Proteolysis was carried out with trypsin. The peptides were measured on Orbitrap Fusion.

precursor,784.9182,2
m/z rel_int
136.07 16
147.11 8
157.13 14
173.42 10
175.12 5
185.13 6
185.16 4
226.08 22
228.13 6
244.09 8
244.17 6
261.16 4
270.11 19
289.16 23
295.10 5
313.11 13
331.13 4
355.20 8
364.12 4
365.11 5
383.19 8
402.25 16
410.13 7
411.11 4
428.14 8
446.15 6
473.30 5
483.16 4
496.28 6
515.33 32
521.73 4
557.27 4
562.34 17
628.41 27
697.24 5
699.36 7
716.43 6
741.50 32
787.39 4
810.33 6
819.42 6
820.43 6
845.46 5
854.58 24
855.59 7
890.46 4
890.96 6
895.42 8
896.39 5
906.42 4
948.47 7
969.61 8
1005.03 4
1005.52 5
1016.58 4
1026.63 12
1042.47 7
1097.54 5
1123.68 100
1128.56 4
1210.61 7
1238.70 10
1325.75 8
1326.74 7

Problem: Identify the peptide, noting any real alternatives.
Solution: ENSDPGDIIILLGGR, secure

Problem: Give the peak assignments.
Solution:
175.12  y1
289.16  y3
402.25  y4
515.33  y5
628.41  y6
741.50  y7
854.58  y8
969.61  y9
1026.63  y10
1123.68  y11
562.34  y11^2+
1238.70  y12
1325.75  y13
244.09  b2
331.13  b3
446.15  b4
226.08  b2-H2O
313.11  b3-H2O
428.14  b4-H2O
697.24  b7-H2O
810.33  b8-H2O
228.13  int. LGG
270.11  int. DPG
383.19  int. PGDI
496.28  int. PGDII

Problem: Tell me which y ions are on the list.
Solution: y1, y3, y4, y5, y6, y7, y8, y9, y10, y11, y12 and y13.

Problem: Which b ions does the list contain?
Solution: b2, b3 and b4.

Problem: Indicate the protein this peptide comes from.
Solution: Phosphoribosylformylglycinamidine synthase (ABID13_000083, A0AA41K4U2, Enterocloster citroniae), residues 438 to 452; the same sequence is also encoded elsewhere (other genes: 1).

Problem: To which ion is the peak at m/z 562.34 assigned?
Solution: m/z 562.34 is labelled y11^2+, which refers to the last 11 residues (PGDIIILLGGR), charge 2+.